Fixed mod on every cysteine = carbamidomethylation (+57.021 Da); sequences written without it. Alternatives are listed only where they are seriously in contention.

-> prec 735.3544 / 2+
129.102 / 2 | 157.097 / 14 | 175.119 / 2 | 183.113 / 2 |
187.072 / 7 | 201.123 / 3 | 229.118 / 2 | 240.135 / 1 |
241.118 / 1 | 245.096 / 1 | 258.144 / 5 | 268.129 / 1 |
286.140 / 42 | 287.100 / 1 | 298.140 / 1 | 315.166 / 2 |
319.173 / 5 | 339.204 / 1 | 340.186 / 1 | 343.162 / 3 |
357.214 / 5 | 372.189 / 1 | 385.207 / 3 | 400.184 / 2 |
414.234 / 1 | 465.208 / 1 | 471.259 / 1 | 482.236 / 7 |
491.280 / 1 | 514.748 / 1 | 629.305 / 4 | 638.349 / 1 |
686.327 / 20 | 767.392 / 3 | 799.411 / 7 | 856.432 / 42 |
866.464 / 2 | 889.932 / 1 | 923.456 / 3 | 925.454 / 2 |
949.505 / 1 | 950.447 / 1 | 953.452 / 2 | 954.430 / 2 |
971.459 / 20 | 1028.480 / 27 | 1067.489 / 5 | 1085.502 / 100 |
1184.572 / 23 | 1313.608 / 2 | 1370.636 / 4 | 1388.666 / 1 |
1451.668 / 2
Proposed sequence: VGEVGGN(+0.98)GLGFYGSR, probability 99%
Formula: C64H96N18O22 | Calculated monoisotopic mass: 1468.6947 Da | Mass error: -0.3 ppm | Explained intensity: 91% | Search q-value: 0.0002 | Protein match: Elongator complex protein 2 (LOC113504443, A0A7E5WQA6) | Residues: 326-340 | Protein's organism: Trichoplusia ni | Precursor neutral mass: 1468.694 Da
Peak labels: 175.119 y(1) | 319.173 y(3) | 482.236 y(4) | 629.305 y(5) | 686.327 y(6) | 799.411 y(7) | 856.432 y(8) | 971.459 y(9) | 1028.480 y(10) | 514.748 y(10)^2 | 1085.502 y(11) | 1184.572 y(12) | 1313.608 y(13) | 1370.636 y(14) | 157.097 b(2) | 286.140 b(3) | 385.207 b(4) | 465.208 y(4)-17 | 953.452 y(9)-18 | 954.430 y(9)-17 | 1067.489 y(11)-18 | 268.129 b(3)-18 | 129.102 a(2) | 258.144 a(3) | 357.214 a(4) | 187.072 GE internal | 201.123 EV-28 internal | 229.118 EV internal | 287.100 GGN(+0.98)G internal | 343.162 GEVG internal

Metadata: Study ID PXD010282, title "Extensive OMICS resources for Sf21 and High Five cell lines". The study covers Spodoptera frugiperda and Trichoplusia ni. Recorded for this sample: strain: High Five; material: cells; extract: tryptic peptides, high pH reversed-phase prefractionated; method: MaxQuant Andromeda peak list, HCD FTMS. The digestion used trypsin. These are deconvoluted peaks, so an ion of higher charge, the precursor included, can appear at its 1+ m/z.